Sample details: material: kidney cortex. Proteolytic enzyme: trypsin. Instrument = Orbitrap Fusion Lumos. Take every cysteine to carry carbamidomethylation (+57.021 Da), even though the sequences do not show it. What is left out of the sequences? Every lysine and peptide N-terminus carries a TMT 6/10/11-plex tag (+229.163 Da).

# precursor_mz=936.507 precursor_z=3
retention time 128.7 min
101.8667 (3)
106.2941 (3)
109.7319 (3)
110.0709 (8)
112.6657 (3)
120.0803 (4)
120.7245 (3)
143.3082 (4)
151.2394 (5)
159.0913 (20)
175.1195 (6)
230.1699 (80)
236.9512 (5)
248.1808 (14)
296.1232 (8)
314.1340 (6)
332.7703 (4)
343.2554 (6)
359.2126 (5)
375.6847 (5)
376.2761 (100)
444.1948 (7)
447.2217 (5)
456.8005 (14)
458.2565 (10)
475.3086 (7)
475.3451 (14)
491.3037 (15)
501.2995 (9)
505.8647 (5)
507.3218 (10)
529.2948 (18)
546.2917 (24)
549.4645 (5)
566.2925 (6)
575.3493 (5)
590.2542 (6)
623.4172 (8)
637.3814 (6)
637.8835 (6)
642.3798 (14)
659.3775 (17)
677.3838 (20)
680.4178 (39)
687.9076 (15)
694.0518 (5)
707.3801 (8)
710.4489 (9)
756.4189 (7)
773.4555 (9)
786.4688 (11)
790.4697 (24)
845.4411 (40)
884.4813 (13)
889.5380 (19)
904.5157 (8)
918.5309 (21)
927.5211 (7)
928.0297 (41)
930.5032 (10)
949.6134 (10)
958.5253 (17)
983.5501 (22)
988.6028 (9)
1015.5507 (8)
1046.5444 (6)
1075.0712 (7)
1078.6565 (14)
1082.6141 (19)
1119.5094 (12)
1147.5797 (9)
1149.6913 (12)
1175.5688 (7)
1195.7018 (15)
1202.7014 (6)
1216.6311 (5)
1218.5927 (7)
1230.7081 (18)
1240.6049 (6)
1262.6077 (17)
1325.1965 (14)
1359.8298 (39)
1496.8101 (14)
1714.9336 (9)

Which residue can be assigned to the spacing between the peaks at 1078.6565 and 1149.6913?
The gap comes to 71.0348. The residue that fits is alanine (A), residue mass 71.0371.

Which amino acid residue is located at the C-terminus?
It is lysine (K).

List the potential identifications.
CGVIGEIGCSWPLAESEKK (very strong)

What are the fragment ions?
- imm W, 159.0913
- whole tag, 230.1699
- y1, 376.2761
- b2, 447.2217
- y4++, 475.3086
- b3, 546.2917
- y6++, 575.3493
- b4, 659.3775
- y8++, 680.4178
- y9++, 773.4555
- b6, 845.4411
- parent-H2O+++, 930.5032
- y4, 949.6134
- b7, 958.5253
- b8, 1015.5507
- y15++, 1075.0712
- y5, 1078.6565
- a9, 1147.5797
- y6, 1149.6913
- b9, 1175.5688
- b18++, 1216.6311
- b10, 1262.6077
- y8, 1359.8298